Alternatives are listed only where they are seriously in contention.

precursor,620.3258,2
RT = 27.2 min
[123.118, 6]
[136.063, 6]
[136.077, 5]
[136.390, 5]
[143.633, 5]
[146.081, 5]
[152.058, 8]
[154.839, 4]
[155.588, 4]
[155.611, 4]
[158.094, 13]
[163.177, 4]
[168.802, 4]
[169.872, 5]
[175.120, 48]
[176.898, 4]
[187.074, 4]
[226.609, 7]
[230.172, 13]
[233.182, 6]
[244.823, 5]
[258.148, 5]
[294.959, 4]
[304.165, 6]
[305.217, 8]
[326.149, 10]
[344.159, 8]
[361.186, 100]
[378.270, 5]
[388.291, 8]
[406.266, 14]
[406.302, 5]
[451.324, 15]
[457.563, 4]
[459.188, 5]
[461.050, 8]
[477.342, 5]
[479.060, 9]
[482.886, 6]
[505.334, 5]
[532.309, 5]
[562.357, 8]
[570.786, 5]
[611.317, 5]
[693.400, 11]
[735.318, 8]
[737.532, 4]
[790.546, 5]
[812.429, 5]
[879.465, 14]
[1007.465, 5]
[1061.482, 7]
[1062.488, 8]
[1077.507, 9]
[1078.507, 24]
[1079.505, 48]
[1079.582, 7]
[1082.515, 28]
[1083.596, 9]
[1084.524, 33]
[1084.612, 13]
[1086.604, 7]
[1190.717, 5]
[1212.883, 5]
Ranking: {"[+304.2071]-TVGMADGER": "secure"}
Mods: a TMTpro tag on the N-terminus
Monoisotopic mass: 1238.6250 Da
Bond coverage: 7 of 8
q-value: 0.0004
Order not shown by the fragments: A5-D6
Fragment matches:
361.186 y3
175.120 y1
406.266 b1
879.465 b6
158.094 y1-NH3
693.400 b4
305.217 cleaved tag
735.318 y7
562.357 b3
344.159 y3-NH3
304.165 y2
505.334 b2
477.342 a2
459.188 y4-NH3
378.270 a1
611.317 precursor-H2O²⁺

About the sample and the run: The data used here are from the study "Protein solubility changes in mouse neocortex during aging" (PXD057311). The sample analysed here came from Mus musculus. Experimental condition: run type: fraction series; material: neocortex; fraction: basic pH fraction 42. enzyme=trypsin. The instrument in this experiment was Orbitrap Exploris 480; ions were fragmented by HCD.